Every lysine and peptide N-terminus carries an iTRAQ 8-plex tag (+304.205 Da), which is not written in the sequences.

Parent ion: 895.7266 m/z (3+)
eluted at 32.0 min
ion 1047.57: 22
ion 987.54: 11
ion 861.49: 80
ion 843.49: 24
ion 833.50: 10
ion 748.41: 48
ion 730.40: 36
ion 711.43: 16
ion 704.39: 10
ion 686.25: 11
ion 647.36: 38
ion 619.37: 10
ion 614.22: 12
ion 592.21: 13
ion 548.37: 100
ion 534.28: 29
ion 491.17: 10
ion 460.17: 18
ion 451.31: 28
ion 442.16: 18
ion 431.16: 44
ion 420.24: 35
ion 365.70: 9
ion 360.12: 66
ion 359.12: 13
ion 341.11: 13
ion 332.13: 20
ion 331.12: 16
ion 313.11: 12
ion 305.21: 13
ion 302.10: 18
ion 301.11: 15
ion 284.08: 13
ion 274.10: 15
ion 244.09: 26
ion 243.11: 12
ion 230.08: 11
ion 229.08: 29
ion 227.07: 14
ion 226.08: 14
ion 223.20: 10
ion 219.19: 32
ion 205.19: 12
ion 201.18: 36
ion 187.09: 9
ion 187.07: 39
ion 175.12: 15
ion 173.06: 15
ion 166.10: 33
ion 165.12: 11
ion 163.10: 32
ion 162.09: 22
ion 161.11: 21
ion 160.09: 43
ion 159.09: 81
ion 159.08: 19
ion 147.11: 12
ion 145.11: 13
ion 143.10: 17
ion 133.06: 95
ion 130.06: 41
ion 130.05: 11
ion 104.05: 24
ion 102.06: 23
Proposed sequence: DNLTLWTSENQGDEGETGDGEN, probability 90%
Elemental formula: C102[13C]7H165N30[15N]O48 | Calculated monoisotopic mass: 2684.1628 Da | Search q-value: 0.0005 | Source protein: Tyrosine 3-monooxygenase/tryptophan 5-monooxygenase activation protein beta (A0A3Q1EX48) | Taxon: Acanthochromis polyacanthus | Order taken from the database: T7-E16, G18-E21
Annotation:
102.06 imm. E
133.06 y1
159.09 imm. W
230.08 GDG internal
244.09 y2-H2O
274.10 TGD internal
301.11 y3-H2O
302.10 y3-NH3
305.21 intact tag
313.11 SEN-H2O internal
331.12 SEN internal
359.12 GDEG internal
420.24 b1
491.17 y5
534.28 b2
592.21 y6
619.37 a3
647.36 b3
730.40 b4-H2O
748.41 b4
833.50 a5
843.49 b5-H2O
861.49 b5
1047.57 b6

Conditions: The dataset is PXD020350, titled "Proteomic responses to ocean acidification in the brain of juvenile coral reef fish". Sample organism: Acanthochromis polyacanthus. The sample: material: whole brain; time: juvenile, 5 weeks old; extract: protein, tryptic peptides, SCX fractionated; mixed channels: control and elevated CO2 (short-term, long-term, inter-generational) for sensitive and tolerant parental phenotypes. Digestion enzyme: trypsin. Run on Q Exactive HF.